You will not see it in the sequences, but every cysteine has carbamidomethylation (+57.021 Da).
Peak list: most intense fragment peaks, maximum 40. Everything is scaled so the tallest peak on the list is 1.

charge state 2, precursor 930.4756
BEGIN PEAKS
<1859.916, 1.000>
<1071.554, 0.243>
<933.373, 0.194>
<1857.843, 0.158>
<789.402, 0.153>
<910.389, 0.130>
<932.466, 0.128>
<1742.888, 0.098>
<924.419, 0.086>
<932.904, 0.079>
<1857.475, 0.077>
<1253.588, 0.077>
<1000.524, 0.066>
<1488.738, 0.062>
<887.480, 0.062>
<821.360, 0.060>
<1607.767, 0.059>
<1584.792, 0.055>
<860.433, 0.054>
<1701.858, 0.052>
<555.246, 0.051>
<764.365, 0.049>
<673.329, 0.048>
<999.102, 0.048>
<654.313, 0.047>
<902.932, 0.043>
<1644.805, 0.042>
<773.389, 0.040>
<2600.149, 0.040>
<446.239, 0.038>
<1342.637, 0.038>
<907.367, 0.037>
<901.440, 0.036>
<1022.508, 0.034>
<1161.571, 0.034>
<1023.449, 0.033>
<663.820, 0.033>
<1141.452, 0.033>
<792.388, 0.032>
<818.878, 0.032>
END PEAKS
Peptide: TGPM[+15.9949]KEINLAPDSSSVVV (65%); TGP[+15.9949]MKEINLAPDSSSVVV (20%)
Protein match: Fibronectin (FN1, P02751); Position in protein: 1853-1870; Precursor neutral mass: 1858.937 Da
Assignments for the leading candidate: 764.365 = b15-NH3++, 773.389 = b7, 789.402 = y8, 860.433 = y9, 1000.524 = b9, 1071.554 = b10, 1701.858 = y16, 1742.888 = b17

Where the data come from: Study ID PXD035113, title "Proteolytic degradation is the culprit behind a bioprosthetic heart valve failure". The sample analysed here came from Homo sapiens. The sample was digested using trypsin. Data acquired on maXis.